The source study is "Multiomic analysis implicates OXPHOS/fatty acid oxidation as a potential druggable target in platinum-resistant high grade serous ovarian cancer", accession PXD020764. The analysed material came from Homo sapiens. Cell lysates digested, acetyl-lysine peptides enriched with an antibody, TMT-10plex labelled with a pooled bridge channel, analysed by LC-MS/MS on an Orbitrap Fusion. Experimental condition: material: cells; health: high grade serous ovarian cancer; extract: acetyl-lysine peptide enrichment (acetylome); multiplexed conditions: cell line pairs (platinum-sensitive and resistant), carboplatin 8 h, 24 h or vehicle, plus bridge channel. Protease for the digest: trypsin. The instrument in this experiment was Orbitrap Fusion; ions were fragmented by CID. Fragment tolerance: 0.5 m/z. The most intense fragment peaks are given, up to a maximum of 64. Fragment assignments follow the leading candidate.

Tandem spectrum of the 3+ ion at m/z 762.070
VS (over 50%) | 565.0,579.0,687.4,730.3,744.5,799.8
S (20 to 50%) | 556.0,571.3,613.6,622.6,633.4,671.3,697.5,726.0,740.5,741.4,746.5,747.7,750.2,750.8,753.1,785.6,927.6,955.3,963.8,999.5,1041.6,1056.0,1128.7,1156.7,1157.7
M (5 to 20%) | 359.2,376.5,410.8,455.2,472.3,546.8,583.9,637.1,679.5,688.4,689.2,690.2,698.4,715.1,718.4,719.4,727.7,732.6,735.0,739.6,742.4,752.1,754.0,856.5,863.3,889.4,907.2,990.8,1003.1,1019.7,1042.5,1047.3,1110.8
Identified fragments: 359.2 y3 +ALR, 472.3 y4 +L, 889.4 y7 +C(cam)QE, 1156.7 y9 +PK(ac), 579.0 y9++, 622.6 y10++ +S, 679.5 y11++ +N, 715.1 y12++ +A, 571.3 b3 +(tmt)-NIN, 856.5 b6 +PST, 927.6 b7 +A, 1041.6 b8 +N, 1128.7 b9 +S, 565.0 b9++, 613.6 b10++ +P, 907.2 b14++, 963.8 b15++ +L, 1056.0 b17++ +AL, 556.0 b9-H2O++, 1042.5 b8 13C, 1157.7 y9 13C
Possible sequences:
1) (tmt)-NINPSTANSPK(ac)C(cam)QELALR, 99%
Modifications: a TMT 6/10/11-plex tag on the N-terminus, acetylation on K11 and carbamidomethylation on C12 | Chemical formula: C93[13C]4H163N28[15N]O32S | Matched intensity: 39% | Bonds covered: 10 of 17 | From protein: Transcriptional coactivator YAP1 (YAP1, P46937) | Protein positions: 332-349